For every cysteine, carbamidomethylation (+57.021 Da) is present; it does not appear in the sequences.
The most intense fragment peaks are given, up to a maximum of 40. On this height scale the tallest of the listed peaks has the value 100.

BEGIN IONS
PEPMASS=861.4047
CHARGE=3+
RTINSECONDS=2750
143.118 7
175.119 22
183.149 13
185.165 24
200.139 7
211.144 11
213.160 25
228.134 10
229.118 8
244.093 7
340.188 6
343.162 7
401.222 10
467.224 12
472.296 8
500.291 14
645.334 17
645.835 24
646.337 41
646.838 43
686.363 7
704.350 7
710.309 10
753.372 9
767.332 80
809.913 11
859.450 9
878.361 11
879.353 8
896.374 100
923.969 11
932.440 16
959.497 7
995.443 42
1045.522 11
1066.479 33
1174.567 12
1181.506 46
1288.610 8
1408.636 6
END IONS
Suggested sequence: VLMGVTSDELENLDAVEGNEYER
P(correct): 0.99
Modified residues: none; Molecular formula: C108H172N28O43S; Calculated mass: 2581.1854 Da; Intensity explained: 71%; Cleavages seen: 15 of 22; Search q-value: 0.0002
Peaks accounted for: y1 175.119, y3 467.224, y5 710.309, y6 767.332, y7 896.374, y8 995.443, y9 1066.479, y10 1181.506, y12 1408.636, b2 213.160, b4 401.222, b5 500.291, b9 932.440, b10 1045.522, b11 1174.567, b12 1288.610, y7-H2O 878.361, y7-NH3 879.353, a2 185.165, a5 472.296, int NL-CO 200.139, int NL 228.134, int LD 229.118, int EN 244.093, int NLD 343.162

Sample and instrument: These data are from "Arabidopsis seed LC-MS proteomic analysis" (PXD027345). The analysed material came from Arabidopsis thaliana. Sample details: strain: Columbia-0; material: germinating seeds; genotype: wild type; extract: total protein, chloroform/methanol precipitation, tryptic digest. The proteins underwent trypsin digestion. Instrument: Q Exactive HF; fragmentation: HCD.